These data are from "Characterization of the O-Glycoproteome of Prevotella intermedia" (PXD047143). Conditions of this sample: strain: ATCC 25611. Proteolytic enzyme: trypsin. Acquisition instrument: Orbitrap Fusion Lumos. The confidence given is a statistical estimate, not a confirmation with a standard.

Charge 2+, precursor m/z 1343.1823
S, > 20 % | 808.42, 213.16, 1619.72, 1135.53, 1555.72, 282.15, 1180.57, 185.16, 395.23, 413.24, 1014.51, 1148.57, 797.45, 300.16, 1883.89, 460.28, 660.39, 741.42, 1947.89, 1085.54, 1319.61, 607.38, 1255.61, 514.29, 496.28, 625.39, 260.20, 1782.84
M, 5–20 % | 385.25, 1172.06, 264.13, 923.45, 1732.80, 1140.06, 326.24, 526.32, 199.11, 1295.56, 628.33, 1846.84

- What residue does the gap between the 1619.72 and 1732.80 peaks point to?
  The gap comes to 113.08. The residue that fits is leucine or isoleucine (L/I), residue mass 113.08.

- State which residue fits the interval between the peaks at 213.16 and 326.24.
  Taking the difference yields 113.08, in agreement with leucine or isoleucine (L/I), residue mass 113.08.

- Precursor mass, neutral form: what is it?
  The expression (m/z − 1.00728) × 2 evaluates to 2684.350 Da.

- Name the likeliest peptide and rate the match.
  LVLPTTITNLGNESM[Oxidation]AGC[Carbamidomethyl]HSLAEIK - 99%

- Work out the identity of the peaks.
  185.16 a2, 199.11 PT internal, 213.16 b2, 260.20 y2, 282.15 PTT-H2O internal, 300.16 PTT internal, 326.24 b3, 413.24 LPTT internal, 460.28 y4, 514.29 PTTIT internal, 607.38 b6-H2O, 625.39 b6, 628.33 PTTITN internal, 660.39 y6, 797.45 y7, 1014.51 y9, 1085.54 y10, 1140.06 b22-H2O²⁺, 1148.57 y22-CH4SO²⁺, 1172.06 y22-NH3²⁺, 1180.57 y22²⁺, 1255.61 y12-CH4SO, 1319.61 y12, 1555.72 y15-CH4SO, 1619.72 y15, 1732.80 y16, 1782.84 y17-CH4SO, 1846.84 y17, 1883.89 y18-CH4SO, 1947.89 y18
Probable co-eluting peptide: TVWNQDAPYSDLC[Carbamidomethyl]PDDPYNTSVK/2 at m/z 1343.08, with 808.42 y7, 923.45 y8, 1135.53 y10, 1295.56 y11